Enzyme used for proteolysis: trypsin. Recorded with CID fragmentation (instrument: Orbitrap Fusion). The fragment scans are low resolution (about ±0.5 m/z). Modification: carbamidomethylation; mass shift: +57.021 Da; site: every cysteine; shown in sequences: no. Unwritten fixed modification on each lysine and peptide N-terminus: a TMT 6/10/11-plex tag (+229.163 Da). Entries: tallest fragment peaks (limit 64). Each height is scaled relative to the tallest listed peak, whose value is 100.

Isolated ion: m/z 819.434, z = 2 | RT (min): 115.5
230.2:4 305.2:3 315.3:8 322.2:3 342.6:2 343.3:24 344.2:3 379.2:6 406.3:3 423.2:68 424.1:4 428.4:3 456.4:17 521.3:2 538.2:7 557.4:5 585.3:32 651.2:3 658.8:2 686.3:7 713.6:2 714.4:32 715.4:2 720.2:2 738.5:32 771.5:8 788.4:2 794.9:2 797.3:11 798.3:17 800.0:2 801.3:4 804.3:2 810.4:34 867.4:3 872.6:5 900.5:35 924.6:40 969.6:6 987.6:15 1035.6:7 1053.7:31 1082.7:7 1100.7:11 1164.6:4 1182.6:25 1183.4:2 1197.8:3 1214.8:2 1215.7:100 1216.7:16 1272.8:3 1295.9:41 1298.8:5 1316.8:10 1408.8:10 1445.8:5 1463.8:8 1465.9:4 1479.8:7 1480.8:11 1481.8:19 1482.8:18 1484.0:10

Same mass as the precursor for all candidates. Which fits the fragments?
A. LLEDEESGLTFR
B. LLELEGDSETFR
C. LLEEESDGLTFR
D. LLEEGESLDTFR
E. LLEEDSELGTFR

Answer: D (LLEEGESLDTFR). How many b and y ions match? 11 for A, 12 for B, 14 for C, 21 for D and 13 for E.

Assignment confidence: near certain
Peak identities: 305.2 y2-NH3 | 315.3 a1 | 322.2 y2 | 343.3 b1 | 406.3 y3-NH3 | 423.2 y3 | 424.1 y3 iso1 | 428.4 a2 | 456.4 b2 | 521.3 y4-NH3 | 538.2 y4 | 557.4 a3 | 585.3 b3 | 714.4 b4 | 715.4 b4 iso1 | 738.5 y6 | 771.5 b5 | 810.4 prec-H2O++ | 867.4 y7 | 872.6 a6 | 900.5 b6 | 924.6 y8 | 969.6 b7-H2O | 987.6 b7 | 1035.6 y9-H2O | 1053.7 y9 | 1082.7 b8-H2O | 1100.7 b8 | 1164.6 y10-H2O | 1182.6 y10 | 1197.8 b9-H2O | 1215.7 b9 | 1216.7 b9 iso1 | 1295.9 y11 | 1298.8 b10-H2O | 1316.8 b10 | 1445.8 b11-H2O | 1463.8 b11